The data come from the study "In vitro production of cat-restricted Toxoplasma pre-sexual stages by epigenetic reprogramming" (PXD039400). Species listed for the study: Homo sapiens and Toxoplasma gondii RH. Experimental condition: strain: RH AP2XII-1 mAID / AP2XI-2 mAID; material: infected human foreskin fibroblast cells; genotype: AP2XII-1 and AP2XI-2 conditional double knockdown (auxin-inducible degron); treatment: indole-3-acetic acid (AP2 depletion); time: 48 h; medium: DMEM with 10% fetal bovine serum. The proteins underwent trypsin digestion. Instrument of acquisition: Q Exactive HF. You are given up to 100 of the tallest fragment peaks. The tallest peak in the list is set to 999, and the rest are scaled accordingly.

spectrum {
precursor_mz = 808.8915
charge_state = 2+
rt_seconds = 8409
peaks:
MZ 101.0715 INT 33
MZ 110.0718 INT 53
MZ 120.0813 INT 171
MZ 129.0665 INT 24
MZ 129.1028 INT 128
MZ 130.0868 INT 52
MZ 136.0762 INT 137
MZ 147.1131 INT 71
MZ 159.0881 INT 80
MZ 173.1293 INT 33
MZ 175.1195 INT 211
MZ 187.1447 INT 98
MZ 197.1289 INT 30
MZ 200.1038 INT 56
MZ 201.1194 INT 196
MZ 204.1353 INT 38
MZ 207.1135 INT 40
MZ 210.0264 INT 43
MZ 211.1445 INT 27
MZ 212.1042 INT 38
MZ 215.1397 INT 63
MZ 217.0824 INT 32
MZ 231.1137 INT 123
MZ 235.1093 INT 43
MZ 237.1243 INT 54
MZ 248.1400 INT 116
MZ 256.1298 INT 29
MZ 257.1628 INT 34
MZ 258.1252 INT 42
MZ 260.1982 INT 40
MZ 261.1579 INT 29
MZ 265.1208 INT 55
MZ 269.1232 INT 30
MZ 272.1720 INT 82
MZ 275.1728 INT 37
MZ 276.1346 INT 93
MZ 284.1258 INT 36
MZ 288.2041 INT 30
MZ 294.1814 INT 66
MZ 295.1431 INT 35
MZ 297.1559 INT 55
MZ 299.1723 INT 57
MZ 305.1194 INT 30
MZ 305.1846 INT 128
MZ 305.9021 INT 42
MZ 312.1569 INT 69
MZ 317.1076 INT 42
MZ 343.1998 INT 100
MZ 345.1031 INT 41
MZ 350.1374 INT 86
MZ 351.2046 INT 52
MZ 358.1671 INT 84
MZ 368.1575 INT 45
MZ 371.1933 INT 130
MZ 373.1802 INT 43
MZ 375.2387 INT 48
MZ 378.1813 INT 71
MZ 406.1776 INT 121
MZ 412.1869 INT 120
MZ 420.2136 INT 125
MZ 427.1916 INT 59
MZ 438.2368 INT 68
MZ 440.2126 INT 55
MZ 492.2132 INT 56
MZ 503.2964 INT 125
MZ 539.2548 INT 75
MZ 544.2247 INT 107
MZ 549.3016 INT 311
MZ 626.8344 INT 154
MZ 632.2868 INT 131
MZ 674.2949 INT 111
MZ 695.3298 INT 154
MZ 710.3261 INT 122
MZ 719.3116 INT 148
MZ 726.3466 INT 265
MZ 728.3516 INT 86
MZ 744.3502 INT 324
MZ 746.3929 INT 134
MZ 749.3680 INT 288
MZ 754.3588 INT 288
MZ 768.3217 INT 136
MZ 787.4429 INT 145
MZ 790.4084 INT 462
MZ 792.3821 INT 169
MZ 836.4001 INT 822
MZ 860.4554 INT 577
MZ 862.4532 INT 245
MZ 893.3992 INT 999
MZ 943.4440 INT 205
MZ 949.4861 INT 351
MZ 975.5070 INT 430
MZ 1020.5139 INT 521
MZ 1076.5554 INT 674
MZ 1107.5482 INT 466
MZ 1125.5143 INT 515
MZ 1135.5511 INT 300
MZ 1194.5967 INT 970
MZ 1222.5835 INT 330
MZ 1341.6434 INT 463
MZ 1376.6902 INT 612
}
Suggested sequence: QFFSSALSSEIDTGK
Certainty: fairly confident, 90%
Competing matches: n/a
Modified residues: none; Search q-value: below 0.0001; Residues whose order the peaks leave open: Q1-F2, S9-I11
Annotated peaks:
  101.0715 a1
  120.0813 imm F
  129.1028 y1-H2O
  130.0868 y1-NH3
  147.1131 y1
  204.1353 y2
  248.1400 a2
  258.1252 b2-H2O
  276.1346 b2
  305.1846 y3
  406.1776 b3-NH3
  420.2136 y4
  749.3680 y7
  836.4001 y8
  949.4861 y9
  1020.5139 y10
  1107.5482 y11
  1194.5967 y12
  1341.6434 y13